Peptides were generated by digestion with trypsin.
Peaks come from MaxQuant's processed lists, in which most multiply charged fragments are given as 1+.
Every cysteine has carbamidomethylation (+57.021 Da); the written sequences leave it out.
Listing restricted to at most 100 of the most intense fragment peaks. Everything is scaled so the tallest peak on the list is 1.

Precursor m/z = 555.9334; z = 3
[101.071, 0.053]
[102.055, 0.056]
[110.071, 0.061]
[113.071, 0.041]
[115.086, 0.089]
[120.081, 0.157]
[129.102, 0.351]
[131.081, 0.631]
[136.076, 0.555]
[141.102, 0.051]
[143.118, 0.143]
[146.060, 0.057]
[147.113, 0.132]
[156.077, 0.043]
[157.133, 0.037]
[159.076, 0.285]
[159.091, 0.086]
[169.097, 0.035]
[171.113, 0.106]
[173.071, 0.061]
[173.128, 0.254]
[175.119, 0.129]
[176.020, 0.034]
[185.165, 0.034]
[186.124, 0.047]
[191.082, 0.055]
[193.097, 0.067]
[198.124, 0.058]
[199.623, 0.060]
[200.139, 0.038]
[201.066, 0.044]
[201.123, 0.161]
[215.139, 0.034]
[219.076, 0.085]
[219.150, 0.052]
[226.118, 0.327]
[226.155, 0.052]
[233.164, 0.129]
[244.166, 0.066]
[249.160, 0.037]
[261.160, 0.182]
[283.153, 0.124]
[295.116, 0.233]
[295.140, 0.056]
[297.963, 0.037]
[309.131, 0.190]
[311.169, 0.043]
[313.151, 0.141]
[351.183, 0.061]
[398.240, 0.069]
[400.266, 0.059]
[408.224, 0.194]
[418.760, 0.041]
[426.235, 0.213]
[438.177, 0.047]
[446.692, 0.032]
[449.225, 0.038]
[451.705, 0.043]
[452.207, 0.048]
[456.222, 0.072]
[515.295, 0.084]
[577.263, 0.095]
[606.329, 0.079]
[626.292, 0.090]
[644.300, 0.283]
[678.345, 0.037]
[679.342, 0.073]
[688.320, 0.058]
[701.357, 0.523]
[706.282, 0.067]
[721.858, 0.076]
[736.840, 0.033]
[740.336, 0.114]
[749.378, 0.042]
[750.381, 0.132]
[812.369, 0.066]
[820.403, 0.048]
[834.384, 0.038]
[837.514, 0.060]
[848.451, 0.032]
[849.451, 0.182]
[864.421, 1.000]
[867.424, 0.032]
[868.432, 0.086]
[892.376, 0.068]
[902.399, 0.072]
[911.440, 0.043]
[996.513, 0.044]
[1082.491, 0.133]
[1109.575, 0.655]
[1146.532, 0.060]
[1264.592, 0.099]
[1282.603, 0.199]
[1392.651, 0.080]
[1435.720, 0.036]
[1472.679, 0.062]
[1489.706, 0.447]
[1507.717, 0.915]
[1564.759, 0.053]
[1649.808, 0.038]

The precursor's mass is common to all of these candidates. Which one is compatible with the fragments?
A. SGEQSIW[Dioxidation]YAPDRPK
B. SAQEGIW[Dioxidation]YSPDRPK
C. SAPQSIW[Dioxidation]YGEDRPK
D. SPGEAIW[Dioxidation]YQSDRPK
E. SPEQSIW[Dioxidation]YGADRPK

Option C.

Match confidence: 90%
Peak assignments:
  101.071 imm Q
  102.055 imm E
  129.102 y1-18
  131.081 a2
  136.076 imm Y
  141.102 internal AP-28
  147.113 y1
  159.076 b2
  159.091 imm W
  169.097 internal AP
  173.128 internal SI-28
  198.124 internal PQ-28
  201.123 internal SI
  226.118 internal PQ
  226.155 y2-18
  244.166 y2
  295.140 internal PQS-18
  313.151 internal PQS
  351.183 y6(2+)
  400.266 y3
  426.235 internal PQSI
  515.295 y4
  644.300 internal PQSIW[Dioxidation]
  701.357 y6
  864.421 y7
  1082.491 y8
  1264.592 y10-18
  1282.603 y10
  1392.651 y11-18
  1489.706 y12-18
  1507.717 y12